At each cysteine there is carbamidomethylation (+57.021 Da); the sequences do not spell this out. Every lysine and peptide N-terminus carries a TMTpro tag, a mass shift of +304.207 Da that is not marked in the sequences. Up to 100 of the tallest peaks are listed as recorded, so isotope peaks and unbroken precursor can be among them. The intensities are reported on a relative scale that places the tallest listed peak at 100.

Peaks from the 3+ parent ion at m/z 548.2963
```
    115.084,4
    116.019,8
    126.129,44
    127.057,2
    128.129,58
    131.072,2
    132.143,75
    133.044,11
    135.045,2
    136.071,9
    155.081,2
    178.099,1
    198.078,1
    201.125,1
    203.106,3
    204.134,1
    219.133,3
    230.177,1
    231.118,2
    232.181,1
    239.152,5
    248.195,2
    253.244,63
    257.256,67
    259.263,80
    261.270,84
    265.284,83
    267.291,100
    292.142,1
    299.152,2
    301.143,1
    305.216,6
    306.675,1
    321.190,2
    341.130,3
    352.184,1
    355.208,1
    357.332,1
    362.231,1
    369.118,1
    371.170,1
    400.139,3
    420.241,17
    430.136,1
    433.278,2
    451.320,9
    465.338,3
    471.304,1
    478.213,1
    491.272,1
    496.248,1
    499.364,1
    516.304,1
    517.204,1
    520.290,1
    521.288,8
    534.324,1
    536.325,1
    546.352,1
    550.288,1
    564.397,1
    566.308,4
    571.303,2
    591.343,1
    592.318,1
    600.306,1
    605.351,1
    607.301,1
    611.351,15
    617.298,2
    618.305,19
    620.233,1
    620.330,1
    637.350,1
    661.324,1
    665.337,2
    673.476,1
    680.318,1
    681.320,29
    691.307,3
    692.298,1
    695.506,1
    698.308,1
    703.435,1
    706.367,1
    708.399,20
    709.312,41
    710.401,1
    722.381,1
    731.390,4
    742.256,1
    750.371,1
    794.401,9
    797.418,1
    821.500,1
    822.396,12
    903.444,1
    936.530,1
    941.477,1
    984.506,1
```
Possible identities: {"DECLLPCK": "99%"}
Formula: C58[13C]14H121N13[15N]4O21S2; Theoretical neutral mass: 1641.8715 Da; Mass error: -2.7 ppm; Explained intensity: 37%; Cleavages seen: 6 of 7; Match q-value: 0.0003; Order not fixed by the main ion series: E2-C3
Fragment annotation: 451.320 (y1), 611.351 (y2), 708.399 (y3), 420.241 (b1), 709.312 (b3), 822.396 (b4), 691.307 (b3-18), 521.288 (a2), 681.320 (a3), 794.401 (a4), 133.044 (Imm-C(cam)), 305.216 (tag ion), 126.129 (reporter), 128.129 (reporter), 132.143 (reporter)

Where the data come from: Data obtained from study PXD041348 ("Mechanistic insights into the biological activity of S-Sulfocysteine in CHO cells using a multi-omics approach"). The sample under study is from Cricetulus griseus. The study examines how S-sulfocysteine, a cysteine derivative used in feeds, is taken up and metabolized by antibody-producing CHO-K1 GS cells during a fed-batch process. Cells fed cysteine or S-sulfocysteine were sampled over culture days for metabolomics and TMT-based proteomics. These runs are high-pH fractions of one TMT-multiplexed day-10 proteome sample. Experimental condition: run type: fraction series; strain: CHO-K1 GS; material: cells; extract: tryptic peptides, high pH reversed-phase fraction; fraction: fraction 2. The sample was digested using trypsin. The instrument in this experiment was timsTOF Pro.